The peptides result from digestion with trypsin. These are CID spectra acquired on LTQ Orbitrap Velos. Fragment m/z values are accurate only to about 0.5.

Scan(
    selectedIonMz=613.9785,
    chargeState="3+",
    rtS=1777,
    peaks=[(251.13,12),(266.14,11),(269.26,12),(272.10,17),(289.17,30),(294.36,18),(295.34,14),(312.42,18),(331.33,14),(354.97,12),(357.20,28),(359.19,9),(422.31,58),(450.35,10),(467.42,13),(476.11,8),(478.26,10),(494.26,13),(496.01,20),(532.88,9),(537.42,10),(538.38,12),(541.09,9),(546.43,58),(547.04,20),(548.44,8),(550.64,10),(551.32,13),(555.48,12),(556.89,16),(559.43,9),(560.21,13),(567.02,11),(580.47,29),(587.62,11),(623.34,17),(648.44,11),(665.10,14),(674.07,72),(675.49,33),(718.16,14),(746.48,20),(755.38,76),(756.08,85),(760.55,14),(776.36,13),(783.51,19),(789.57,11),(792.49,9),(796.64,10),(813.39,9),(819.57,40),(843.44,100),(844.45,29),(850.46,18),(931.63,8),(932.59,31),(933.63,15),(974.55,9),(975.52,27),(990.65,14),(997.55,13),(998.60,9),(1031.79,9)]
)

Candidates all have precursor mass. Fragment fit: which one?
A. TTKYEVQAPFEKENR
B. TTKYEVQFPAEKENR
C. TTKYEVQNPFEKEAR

Best fit: B
Looking at matched b and y ions, we get 15 for A, 19 for B and 11 for C.

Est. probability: 99%
Annotation: 289.17 is y2; 312.42 is b5^2+; 422.31 is y7^2+; 494.26 is b4; 496.01 is y8^2+; 546.43 is y4; 623.34 is b5; 674.07 is y11^2+; 675.49 is y5; 746.48 is y6; 755.38 is y12^2+; 776.36 is b13^2+; 819.57 is y13^2+; 843.44 is y7; 844.45 is y7 isotope; 850.46 is b7; 997.55 is b8; 998.60 is b8 isotope